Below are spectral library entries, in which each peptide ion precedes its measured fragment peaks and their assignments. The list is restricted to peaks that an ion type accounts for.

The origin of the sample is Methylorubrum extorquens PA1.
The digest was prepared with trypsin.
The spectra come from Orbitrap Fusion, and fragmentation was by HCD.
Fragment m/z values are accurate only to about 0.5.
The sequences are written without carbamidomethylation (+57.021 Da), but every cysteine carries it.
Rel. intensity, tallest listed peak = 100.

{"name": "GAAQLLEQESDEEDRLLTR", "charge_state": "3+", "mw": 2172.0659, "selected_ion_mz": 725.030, "peak_list": [[129.13,9,"b2"],[175.11,7,"y1"],[200.14,29,"b3"],[328.16,5,"b4"],[329.78,9,"y5²⁺"],[424.29,5,"b5-NH3"],[574.08,5,"y9²⁺"],[682.21,11,"y11²⁺"],[746.19,21,"y12²⁺"],[810.77,70,"y13²⁺"],[867.21,100,"y14²⁺"],[923.79,66,"y15²⁺"],[987.96,9,"y16²⁺"]]}
Estimated probability: 99%

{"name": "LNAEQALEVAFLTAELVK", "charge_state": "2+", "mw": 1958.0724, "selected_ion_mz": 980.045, "peak_list": [[228.06,69,"b2"],[299.15,51,"b3"],[428.11,50,"b4"],[488.27,27,"y4"],[559.48,43,"y5"],[610.33,64,"b6-NH3 or y11²⁺"],[627.40,59,"b6"],[660.46,62,"y6"],[773.42,33,"y7"],[920.48,100,"y8"],[991.67,74,"y9"],[992.78,46,"y9 iso1"],[1090.74,94,"y10"],[1091.71,27,"y10 iso1"],[1219.72,83,"y11"],[1332.85,70,"y12"],[1403.94,49,"y13"]]}
Estimated probability: 99%

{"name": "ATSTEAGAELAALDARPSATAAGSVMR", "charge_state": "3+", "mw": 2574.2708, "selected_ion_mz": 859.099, "peak_list": [[145.16,5,"a2"],[154.99,3,"b2-H2O"],[173.09,3,"b2"],[175.20,3,"y1"],[242.09,7,"b3-H2O"],[343.06,5,"b4-H2O"],[472.24,5,"b5-H2O"],[600.20,3,"b7-H2O"],[638.15,38,"y13²⁺"],[752.11,11,"y15²⁺"],[787.40,9,"y16²⁺"],[813.41,3,"b17²⁺"],[823.14,31,"y17²⁺"],[879.72,40,"y18²⁺"],[944.47,41,"y19²⁺"],[979.91,18,"y20²⁺"],[1008.39,100,"y21²⁺"],[1043.87,73,"y22²⁺"],[1047.68,4,"y11"],[1108.48,23,"y23²⁺"],[1158.96,23,"y24²⁺"],[1202.44,13,"y25²⁺"]]}
Estimated probability: 99%

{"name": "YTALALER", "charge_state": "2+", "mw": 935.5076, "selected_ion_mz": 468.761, "peak_list": [[157.10,9,"y1-H2O"],[175.08,18,"y1"],[237.12,54,"a2"],[247.08,29,"b2-H2O"],[265.10,16,"b2"],[318.11,22,"b3-H2O"],[336.18,4,"b3"],[417.16,12,"y3"],[471.29,4,"y4-NH3"],[488.30,42,"y4"],[489.33,7,"y4 iso1"],[601.45,30,"y5"],[602.48,5,"y5 iso1"],[672.51,100,"y6"],[673.49,20,"y6 iso1"],[773.51,21,"y7"],[774.52,5,"y7 iso1"]]}
Estimated probability: 99%

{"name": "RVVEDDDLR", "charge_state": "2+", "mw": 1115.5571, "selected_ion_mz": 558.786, "peak_list": [[129.18,3,"a1"],[175.17,12,"y1"],[239.14,5,"b2-NH3"],[256.13,3,"b2"],[288.17,100,"y2"],[403.27,5,"y3"],[484.31,4,"b4"],[599.37,13,"b5"],[714.39,15,"b6"],[812.43,6,"b7-NH3"],[829.47,74,"b7"],[830.33,23,"b7 iso1"],[861.45,3,"y7"]]}
Estimated probability: 99%

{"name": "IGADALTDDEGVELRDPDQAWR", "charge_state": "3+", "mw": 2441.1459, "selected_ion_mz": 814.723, "peak_list": [[159.16,7,"W immonium"],[171.15,22,"b2"],[175.28,6,"y1"],[357.21,13,"b4"],[400.19,21,"a5"],[428.34,16,"b5"],[541.20,12,"b6"],[560.26,15,"y4"],[643.75,10,"b13²⁺ or y10²⁺"],[721.55,22,"y12²⁺"],[772.46,25,"y6"],[773.33,6,"y6 iso1"],[777.04,9,"y13-H2O²⁺ or y21³⁺"],[786.10,18,"y13²⁺"],[843.57,22,"y14²⁺"],[887.33,7,"y7"],[901.05,24,"y15²⁺"],[951.62,100,"y16²⁺"],[1008.18,43,"y17²⁺"],[1034.70,10,"y18-H2O²⁺"],[1043.79,28,"y18²⁺"],[1101.17,19,"y19²⁺"],[1136.86,10,"y20²⁺"],[1165.21,34,"y21²⁺"]]}
Estimated probability: 99%